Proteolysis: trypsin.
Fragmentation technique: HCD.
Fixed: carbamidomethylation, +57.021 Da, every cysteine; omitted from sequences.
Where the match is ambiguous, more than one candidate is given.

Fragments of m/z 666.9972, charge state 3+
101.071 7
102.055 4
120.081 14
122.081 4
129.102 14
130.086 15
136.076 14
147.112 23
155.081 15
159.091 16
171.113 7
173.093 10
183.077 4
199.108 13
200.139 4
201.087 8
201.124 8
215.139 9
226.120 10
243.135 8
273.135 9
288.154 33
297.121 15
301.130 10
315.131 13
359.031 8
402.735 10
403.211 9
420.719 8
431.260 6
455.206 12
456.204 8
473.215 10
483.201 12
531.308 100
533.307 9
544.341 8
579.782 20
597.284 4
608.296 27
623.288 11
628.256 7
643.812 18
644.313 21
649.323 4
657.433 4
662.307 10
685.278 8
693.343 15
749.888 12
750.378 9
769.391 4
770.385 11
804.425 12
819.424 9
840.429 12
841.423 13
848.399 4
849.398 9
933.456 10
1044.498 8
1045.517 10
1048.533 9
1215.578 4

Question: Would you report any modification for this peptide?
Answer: No, none.

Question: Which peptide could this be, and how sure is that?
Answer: EANWLVAGPGAETGDPRMK
Assignment confidence: 0.99

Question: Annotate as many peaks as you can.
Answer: 147.112 -> y1, 531.308 -> y4, 933.456 -> y8, 579.782 -> y11++, 1215.578 -> y12, 608.296 -> y12++, 643.812 -> y13++, 693.343 -> y14++, 749.888 -> y15++, 201.087 -> b2, 315.131 -> b3, 841.423 -> b8, 129.102 -> y1-H2O, 130.086 -> y1-NH3, 183.077 -> b2-H2O, 297.121 -> b3-H2O, 483.201 -> b4-H2O, 102.055 -> a1, 173.093 -> a2, 155.081 -> internal GP, 171.113 -> internal VA, 226.120 -> internal AGP, 273.135 -> internal NW-CO, 301.130 -> internal NW, 159.091 -> W immonium, 644.313 -> y13++ isotope

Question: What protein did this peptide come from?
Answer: Solute carrier family 38 member 10 (SLC38A10, Q9HBR0), residues 909 to 927.